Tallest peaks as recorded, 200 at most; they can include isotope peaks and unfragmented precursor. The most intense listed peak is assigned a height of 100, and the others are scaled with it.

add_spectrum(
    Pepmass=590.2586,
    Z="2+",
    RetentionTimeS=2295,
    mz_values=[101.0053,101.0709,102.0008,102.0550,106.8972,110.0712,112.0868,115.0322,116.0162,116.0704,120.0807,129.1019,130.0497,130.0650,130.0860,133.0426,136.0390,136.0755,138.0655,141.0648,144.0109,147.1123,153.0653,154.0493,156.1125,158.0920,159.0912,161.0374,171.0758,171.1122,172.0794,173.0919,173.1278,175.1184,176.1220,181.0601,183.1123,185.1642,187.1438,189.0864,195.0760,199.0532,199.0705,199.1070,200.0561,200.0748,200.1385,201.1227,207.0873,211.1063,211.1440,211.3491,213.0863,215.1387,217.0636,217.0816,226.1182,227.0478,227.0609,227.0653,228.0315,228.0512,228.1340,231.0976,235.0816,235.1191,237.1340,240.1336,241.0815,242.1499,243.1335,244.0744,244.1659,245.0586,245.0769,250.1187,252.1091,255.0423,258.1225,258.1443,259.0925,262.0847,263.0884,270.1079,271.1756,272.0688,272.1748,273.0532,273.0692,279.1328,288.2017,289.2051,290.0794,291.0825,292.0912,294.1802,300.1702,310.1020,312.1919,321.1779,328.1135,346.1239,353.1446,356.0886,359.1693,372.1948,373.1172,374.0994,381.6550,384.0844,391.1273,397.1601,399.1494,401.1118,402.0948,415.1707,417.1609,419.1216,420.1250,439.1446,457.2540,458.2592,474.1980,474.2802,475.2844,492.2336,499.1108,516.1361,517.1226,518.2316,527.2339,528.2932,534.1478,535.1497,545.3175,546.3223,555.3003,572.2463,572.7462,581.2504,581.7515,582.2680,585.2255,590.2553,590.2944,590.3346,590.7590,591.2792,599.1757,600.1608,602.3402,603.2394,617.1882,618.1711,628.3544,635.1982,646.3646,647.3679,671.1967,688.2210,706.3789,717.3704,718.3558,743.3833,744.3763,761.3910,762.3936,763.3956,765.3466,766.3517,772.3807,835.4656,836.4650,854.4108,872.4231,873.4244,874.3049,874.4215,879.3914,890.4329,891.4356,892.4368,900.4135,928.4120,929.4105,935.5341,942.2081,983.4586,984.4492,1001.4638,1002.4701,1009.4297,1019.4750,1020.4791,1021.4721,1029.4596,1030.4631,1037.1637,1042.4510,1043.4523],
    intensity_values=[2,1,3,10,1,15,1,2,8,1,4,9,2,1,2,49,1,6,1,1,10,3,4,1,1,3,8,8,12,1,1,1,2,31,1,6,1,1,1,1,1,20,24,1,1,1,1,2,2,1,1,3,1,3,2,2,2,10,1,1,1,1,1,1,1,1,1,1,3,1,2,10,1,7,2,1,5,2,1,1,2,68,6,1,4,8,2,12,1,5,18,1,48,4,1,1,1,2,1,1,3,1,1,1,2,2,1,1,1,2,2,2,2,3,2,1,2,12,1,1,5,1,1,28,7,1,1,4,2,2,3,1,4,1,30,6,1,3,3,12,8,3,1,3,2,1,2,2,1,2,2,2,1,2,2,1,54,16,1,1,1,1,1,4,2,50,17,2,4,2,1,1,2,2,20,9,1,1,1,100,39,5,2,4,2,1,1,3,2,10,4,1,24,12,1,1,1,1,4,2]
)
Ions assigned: 175.1184 [y1+ +R]; 288.2017 [y2+ +L]; 474.2802 [y3+ +W]; 545.3175 [y4+ +A]; 646.3646 [y5+ +T]; 761.3910 [y6+ +D]; 890.4329 [y7+ +E]; 1019.4750 [y8+ +E]; 290.0794 [b2+ +C[+57.0215]E]; 419.1216 [b3+ +E]; 534.1478 [b4+ +D]; 635.1982 [b5+ +T]; 158.0920 [y1-NH3+]; 271.1756 [y2-NH3+]; 457.2540 [y3-NH3+]; 528.2932 [y4-NH3+]; 628.3544 [y5-H2O+]; 743.3833 [y6-H2O+]; 372.1948 [y6-H2O++]; 872.4231 [y7-H2O+]; 1001.4638 [y8-H2O+]; 272.0688 [b2-H2O+]; 401.1118 [b3-H2O+]; 516.1361 [b4-H2O+]; 617.1882 [b5-H2O+]; 688.2210 [b6-H2O+]; 874.3049 [b7-H2O+]; 133.0426 [a1+]; 262.0847 [a2+]; 391.1273 [a3+]; 581.2504 [p-H2O++]; 590.2553 [p++]; 173.0919 [internal-TA]; 189.0864 [internal-DT-CO]; 199.0705 [internal-DT-H2O]; 217.0816 [internal-DT]; 227.0653 [internal-ED-H2O]; 231.0976 [internal-EE-CO]; 241.0815 [internal-EE-H2O]; 245.0769 [internal-ED]; 258.1225 [internal-AW]; 259.0925 [internal-EE]; 272.1748 [internal-WL-CO]; 300.1702 [internal-WL]; 328.1135 [internal-EDT-H2O]; 346.1239 [internal-EDT]; 359.1693 [internal-TAW]; 417.1609 [internal-EDTA]; 474.1980 [internal-DTAW]; 102.0550 [imm E]; 112.0868 [imm R-NH3]; 159.0912 [imm W]; 176.1220 [y1+ isotope]; 200.0748 [internal-DT-H2O isotope]; 263.0884 [a2+ isotope]; 273.0692 [b2-H2O+ isotope]; 289.2051 [y2+ isotope]; 291.0825 [b2+ isotope]; 420.1250 [b3+ isotope]; 458.2592 [y3-NH3+ isotope]; 475.2844 [y3+ isotope]; 535.1497 [b4+ isotope]; 546.3223 [y4+ isotope]; 581.7515 [p-H2O++ isotope]; 590.7590 [p++ isotope]; 647.3679 [y5+ isotope]; 762.3936 [y6+ isotope]; 763.3956 [y6+ 2nd isotope]; 873.4244 [y7-H2O+ isotope]; 874.4215 [y7-H2O+ 2nd isotope]; 891.4356 [y7+ isotope]; 892.4368 [y7+ 2nd isotope]; 1002.4701 [y8-H2O+ isotope]; 1020.4791 [y8+ isotope]
Putative IDs:
- C[+57.0215]EEDTAWLR, 0.99
PTMs: carbamidomethylation on C1
Calculated monoisotopic mass: 1178.5026 Da
Explained intensity: 72%
Backbone bonds with an ion: 8 of 8
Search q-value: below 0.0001

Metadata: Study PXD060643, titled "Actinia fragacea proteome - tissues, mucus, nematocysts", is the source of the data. The sample derives from Actinia fragacea. Proteome survey of the sea anemone Actinia fragacea, comparing the venomous nematocyst extract with four tissues (acrorhagi, tentacles, mesenteric filaments, column) and mucus secretion. Nematocysts were isolated from pooled tentacles of specimen batches, and tissues and mucus were dissected from three specimens, to catalogue toxins, antimicrobial peptides and other bioactive proteins. Sample conditions: material: nematocysts; extract: SDT buffer protein extract, trypsin digest. Protease: trypsin. Note that the instrument was Q Exactive HF.